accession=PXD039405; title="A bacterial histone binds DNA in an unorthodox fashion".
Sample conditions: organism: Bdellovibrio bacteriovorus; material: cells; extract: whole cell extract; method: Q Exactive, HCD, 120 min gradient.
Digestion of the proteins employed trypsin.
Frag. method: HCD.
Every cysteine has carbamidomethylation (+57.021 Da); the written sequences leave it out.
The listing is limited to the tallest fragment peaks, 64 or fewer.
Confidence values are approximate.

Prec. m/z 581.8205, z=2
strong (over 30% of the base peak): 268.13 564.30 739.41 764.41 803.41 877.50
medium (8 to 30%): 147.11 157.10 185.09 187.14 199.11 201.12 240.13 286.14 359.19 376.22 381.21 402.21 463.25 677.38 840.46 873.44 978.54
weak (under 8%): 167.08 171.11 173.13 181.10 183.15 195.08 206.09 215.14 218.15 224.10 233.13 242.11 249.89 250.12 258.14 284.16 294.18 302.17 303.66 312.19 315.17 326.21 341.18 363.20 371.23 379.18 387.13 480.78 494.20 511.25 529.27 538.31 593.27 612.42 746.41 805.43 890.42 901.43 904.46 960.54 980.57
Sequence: SPTISITSGTAK, almost certain
Precursor error: +2.0 ppm
From protein: Cytochrome c domain-containing protein (Bd2529, Q6MK81)
Observed mass: 1161.626 Da
Order not fixed by the main ion series: G9-T10
Interpreted peaks: 147.11 (y1), 218.15 (y2), 376.22 (y4), 463.25 (y5), 564.30 (y6), 677.38 (y7), 764.41 (y8), 877.50 (y9), 978.54 (y10), 538.31 (y11^2), 185.09 (b2), 286.14 (b3), 201.12 (y2-NH3), 302.17 (y3-NH3), 359.19 (y4-NH3), 746.41 (y8-H2O), 960.54 (y10-H2O), 480.78 (y10-H2O^2), 167.08 (b2-H2O), 268.13 (b3-H2O), 381.21 (b4-H2O), 157.10 (a2), 258.14 (a3), 171.11 (internal PT-CO), 181.10 (internal PT-H2O), 187.14 (internal TI-CO), 199.11 (internal PT), 215.14 (internal TI), 294.18 (internal PTI-H2O), 312.19 (internal PTI)
Probably mixed in: GTVTPIVDM[+15.9949]GR, charge 2, m/z 581.30; its peaks: 379.18 (y3), 494.20 (y4), 593.27 (y5), 803.41 (y7), 904.46 (y8)